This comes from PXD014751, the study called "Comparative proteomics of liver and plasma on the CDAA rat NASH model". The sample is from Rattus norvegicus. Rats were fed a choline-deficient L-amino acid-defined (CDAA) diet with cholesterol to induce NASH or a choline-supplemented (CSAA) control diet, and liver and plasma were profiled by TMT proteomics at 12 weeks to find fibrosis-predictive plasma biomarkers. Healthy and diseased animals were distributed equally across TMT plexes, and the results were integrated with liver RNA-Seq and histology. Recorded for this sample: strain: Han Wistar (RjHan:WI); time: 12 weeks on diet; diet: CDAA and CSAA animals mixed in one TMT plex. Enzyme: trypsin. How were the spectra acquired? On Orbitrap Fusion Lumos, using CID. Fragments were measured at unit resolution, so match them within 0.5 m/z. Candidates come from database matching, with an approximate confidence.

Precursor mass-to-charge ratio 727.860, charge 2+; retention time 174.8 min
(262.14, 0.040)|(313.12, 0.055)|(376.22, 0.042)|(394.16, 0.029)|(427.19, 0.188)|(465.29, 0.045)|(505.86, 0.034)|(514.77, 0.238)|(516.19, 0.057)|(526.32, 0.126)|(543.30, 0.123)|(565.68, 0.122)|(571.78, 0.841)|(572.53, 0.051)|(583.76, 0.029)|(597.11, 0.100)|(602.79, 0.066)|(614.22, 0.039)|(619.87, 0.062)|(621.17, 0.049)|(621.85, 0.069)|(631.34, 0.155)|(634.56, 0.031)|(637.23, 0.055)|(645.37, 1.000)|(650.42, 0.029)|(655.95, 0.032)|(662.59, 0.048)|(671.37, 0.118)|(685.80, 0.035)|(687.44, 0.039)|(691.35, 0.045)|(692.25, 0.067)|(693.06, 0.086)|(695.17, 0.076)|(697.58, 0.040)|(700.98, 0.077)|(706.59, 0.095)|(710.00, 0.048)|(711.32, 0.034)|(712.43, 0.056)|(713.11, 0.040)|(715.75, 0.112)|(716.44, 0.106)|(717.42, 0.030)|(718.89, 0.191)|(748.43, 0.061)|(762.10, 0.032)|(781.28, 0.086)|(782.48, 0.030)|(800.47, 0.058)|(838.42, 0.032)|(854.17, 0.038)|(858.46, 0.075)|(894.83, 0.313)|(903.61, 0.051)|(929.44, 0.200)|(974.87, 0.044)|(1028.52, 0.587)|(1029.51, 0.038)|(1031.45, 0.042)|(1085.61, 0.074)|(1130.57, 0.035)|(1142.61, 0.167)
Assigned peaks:
| m/z | ion |
|---|---|
| 313.12 | y2 +FF |
| 427.19 | y4 +GG |
| 526.32 | y5 +V |
| 858.46 | b5 |
| 929.44 | b6 +A |
| 1028.52 | b7 +V |
| 1085.61 | b8 +G |
| 1142.61 | b9 +G |
| 711.32 | b4-H2O |
| 712.43 | b4-NH3 |
| 718.89 | p-H2O 2+ |
| 1029.51 | b7 isotope |
Proposed sequence: [TMT6plex]-QENQEAVGGFF
Estimated confidence: 99%
PTMs: a TMT 6/10/11-plex tag on the N-terminus | Chemical formula: C62[13C]4H96N15[15N]O21 | Theoretical neutral mass: 1453.7040 Da | Matched intensity: 26% | Backbone bonds with an ion: 5 of 10 | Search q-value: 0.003 | Organism: Rattus norvegicus | Measured neutral mass: 1453.705 Da | Order not shown by the fragments: Q1-E5